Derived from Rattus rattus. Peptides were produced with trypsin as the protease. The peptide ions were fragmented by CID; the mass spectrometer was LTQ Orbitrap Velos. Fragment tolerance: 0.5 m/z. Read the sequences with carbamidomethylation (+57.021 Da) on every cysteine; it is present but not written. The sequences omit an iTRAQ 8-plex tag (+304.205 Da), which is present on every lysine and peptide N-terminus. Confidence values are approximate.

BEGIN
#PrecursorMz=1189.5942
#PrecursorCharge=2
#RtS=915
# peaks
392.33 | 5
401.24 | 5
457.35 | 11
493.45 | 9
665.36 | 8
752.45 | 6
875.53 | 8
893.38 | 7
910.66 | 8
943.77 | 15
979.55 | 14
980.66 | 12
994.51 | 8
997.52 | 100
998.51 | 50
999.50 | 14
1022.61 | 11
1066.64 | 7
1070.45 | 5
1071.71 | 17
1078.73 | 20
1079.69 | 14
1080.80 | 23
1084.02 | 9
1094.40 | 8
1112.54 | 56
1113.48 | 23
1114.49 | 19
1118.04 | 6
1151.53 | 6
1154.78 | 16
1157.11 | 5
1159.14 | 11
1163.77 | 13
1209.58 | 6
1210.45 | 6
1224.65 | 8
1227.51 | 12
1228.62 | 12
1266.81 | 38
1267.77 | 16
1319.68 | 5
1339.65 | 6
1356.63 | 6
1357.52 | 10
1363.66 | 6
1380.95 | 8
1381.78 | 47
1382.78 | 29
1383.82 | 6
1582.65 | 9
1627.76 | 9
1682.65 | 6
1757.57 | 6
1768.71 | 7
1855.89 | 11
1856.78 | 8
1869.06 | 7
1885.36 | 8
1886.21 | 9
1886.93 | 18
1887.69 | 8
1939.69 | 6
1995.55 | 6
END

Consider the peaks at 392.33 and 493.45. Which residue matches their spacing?
The interval measures 101.12 and matches threonine (T), residue mass 101.05.

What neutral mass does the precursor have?
Taking the proton mass 1.00728 off the m/z and then multiplying by 2 gives 2377.174 Da.

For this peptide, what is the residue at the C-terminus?
It is arginine (R).

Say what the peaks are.
y6 665.36; y7 +S 752.45; y9 +SA 910.66; y10 +S 997.52; y11 +D 1112.54; y12 +D 1227.51; y13 +E 1356.63; y15^2 +PK 943.77; b1 +S 392.33; b2 +T 493.45; b4 +PK 1022.61; b6 +ED 1266.81; b7 +D 1381.78; y9-17 893.38; y10-18 979.55; y12-18 1209.58; y12-17 1210.45; y13-17 1339.65; y15-17 1869.06; b7-18 1363.66; y10 M+1 998.51; y11 M+1 1113.48; y12 M+1 1228.62; b6 M+1 1267.77; b7 M+1 1382.78

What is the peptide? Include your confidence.
STPKEDDSSASTSQSSR
Match probability: 99%

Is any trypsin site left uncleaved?
Yes, 1; the enzyme did not cut after K4.